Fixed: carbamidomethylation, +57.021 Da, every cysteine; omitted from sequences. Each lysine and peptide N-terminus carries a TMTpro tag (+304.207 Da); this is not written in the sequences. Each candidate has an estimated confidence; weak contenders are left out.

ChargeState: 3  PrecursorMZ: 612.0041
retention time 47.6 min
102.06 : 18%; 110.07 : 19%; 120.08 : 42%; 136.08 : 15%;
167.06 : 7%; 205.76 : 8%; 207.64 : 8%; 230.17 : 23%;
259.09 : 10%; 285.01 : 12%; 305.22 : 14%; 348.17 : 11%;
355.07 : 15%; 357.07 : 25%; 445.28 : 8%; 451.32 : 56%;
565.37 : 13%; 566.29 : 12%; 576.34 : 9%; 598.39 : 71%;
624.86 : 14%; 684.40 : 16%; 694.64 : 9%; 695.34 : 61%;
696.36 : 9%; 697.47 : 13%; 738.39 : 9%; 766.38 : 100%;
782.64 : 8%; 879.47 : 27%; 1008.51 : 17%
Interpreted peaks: 451.32: y1, 598.39: y2, 697.47: y3, 566.29: b2, 695.34: b3, 766.38: b4, 879.47: b5, 1008.51: b6, 738.39: a4, 259.09: internal EE, 102.06: immonium E, 120.08: immonium F, 305.22: cleaved tag
Match: TCEALEEVFK (99%)
Molecular formula: C69[13C]14H134N14[15N]4O25S
Theoretical neutral mass: 1832.9839 Da
Explained intensity: 66%
Backbone bonds with an ion: 8 of 9
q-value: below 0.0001
Protein match: Protein phosphatase 1 regulatory subunit 37 (Ppp1r37, Q8BKR5)
Position in protein: 129-138
Organism: Mus musculus
Stretches of unproven order: T1-C2

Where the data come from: Species sampled: Mus musculus. Recorded for this sample: material: medial prefrontal cortex. enzyme=trypsin. Instrument = Orbitrap Fusion Lumos.